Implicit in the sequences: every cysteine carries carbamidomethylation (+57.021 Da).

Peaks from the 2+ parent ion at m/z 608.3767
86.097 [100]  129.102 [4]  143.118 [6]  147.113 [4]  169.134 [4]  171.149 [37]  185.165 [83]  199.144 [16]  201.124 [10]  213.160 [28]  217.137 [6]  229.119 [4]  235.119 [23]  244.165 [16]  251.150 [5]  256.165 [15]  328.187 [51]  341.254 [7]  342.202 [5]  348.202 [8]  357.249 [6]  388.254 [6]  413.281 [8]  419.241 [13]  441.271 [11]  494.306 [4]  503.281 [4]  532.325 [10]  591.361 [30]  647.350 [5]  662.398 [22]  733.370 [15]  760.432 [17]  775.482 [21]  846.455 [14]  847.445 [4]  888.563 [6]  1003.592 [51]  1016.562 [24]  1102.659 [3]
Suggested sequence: IVDILAPHLPK (firm, 99%)
Modified residues: none | Monoisotopic mass: 1214.7387 Da | Matched intensity: 72% | Taxon: Nitrososphaera viennensis | Order not shown by the fragments: none
Matched peaks:
86.097 [100][immonium L/I]  129.102 [4][y1-H2O]  143.118 [6][none]  147.113 [4][y1]  169.134 [4][none]  171.149 [37][none]  185.165 [83][a2]  199.144 [16][none]  201.124 [10][int. DI-CO]  213.160 [28][b2]  217.137 [6][none]  229.119 [4][int. DI]  235.119 [23][int. PH]  244.165 [16][y2]  251.150 [5][int. HL]  256.165 [15][none]  328.187 [51][b3]  341.254 [7][none]  342.202 [5][int. DIL]  348.202 [8][int. PHL]  357.249 [6][y3]  388.254 [6][none]  413.281 [8][none]  419.241 [13][int. LAPH]  441.271 [11][b4]  494.306 [4][y4]  503.281 [4][none]  532.325 [10][none]  591.361 [30][y5]  647.350 [5][none]  662.398 [22][y6]  733.370 [15][none]  760.432 [17][none]  775.482 [21][y7]  846.455 [14][none]  847.445 [4][none]  888.563 [6][y8]  1003.592 [51][y9]  1016.562 [24][none]  1102.659 [3][y10]

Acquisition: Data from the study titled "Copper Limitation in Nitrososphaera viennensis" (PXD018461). The sample was obtained from Nitrososphaera viennensis EN76. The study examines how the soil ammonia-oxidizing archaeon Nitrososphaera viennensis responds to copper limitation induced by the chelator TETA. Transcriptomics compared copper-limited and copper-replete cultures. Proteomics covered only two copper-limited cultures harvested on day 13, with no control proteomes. Experimental condition: strain: EN76; material: cells; treatment: copper limitation (TETA chelator); time: 13 days; extract: TRIzol protein extract. Digested with trypsin. MS instrument: Q Exactive Plus. Fragment m/z values are singly charged equivalents where a charge could be assigned, and as recorded otherwise.